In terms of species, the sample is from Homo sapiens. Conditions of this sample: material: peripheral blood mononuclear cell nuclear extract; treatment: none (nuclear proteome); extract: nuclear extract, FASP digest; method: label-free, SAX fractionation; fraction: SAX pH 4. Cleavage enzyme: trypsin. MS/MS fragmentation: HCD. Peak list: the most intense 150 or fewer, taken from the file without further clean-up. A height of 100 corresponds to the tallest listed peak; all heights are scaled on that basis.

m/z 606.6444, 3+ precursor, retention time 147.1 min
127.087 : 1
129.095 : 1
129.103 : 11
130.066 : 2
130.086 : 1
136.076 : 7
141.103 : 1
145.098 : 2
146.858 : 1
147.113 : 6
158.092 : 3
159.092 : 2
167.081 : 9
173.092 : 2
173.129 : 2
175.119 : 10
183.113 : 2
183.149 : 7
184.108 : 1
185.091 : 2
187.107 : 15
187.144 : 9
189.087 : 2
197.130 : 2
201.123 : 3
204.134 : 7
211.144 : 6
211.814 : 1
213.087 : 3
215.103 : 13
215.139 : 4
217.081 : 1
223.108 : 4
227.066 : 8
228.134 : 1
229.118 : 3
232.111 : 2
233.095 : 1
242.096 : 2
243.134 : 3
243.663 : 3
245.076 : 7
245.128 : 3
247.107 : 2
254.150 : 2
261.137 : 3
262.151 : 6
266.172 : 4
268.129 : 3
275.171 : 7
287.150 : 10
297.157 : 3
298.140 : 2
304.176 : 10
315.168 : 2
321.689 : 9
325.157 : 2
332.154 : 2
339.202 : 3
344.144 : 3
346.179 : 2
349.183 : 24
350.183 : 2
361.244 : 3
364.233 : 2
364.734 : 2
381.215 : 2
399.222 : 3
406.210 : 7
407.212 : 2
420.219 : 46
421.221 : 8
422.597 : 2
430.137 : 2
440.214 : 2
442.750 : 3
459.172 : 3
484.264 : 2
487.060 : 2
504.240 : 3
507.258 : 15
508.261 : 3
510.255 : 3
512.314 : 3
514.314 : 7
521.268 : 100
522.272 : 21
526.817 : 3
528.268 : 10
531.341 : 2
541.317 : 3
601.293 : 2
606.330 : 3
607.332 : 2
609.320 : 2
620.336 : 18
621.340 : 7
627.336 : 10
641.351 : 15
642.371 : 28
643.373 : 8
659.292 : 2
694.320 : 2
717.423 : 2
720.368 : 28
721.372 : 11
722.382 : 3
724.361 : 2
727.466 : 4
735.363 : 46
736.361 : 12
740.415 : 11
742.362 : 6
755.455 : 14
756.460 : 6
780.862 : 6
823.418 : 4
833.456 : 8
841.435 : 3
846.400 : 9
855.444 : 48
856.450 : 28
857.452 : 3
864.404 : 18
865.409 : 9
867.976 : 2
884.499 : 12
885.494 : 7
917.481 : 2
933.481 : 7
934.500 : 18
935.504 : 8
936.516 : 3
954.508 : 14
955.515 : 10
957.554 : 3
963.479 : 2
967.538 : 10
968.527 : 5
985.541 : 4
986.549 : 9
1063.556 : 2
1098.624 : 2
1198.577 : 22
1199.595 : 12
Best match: IPSTLEVDVEDVTASSR
Probability: 0.99
Mods: none; Formula: C76H128N20O31; Calculated monoisotopic mass: 1816.9054 Da; Mass error: +3.3 ppm; Intensity explained: 59%; Protein: Protein THEMIS2 (THEMIS2, Q5TEJ8); Taxon: Homo sapiens
Fragment matches:
521.268: y5
855.444: b8
735.363: y7
420.219: y4
856.450: b8 M+1
349.183: y3
1198.577: b11
522.272: y5 M+1
864.404: y8
620.336: y6
187.107: internal VD-28
641.351: b6
954.508: b9
215.103: internal VD
736.361: y7 M+1
740.415: b7
627.336: internal PSTLEV
175.119: y1
528.268: internal PSTLE
955.515: b9 M+1
846.400: y8-18
187.144: internal TL-28
865.409: y8 M+1
167.081: internal PS-18
227.066: internal ED-18
421.221: y4 M+1
621.340: y6 M+1
183.149: a2
245.076: internal ED
262.151: y2
211.144: b2
215.139: internal TL
399.222: b4
344.144: internal EVD
201.123: internal VT
857.452: b8 M+2
158.092: y1-17
261.137: y5^2
245.128: y2-17
512.314: b5
459.172: internal DVED
504.240: y5-17
243.134: internal LE
229.118: internal EV
183.113: internal VT-18
963.479: y9
381.215: b4-18
332.154: y3-17
350.183: y3 M+1
173.092: internal TA
173.129: internal VT-28
145.098: internal TA-28
185.091: internal PS
197.130: internal TL-18
189.087: internal ST
217.081: internal ED-28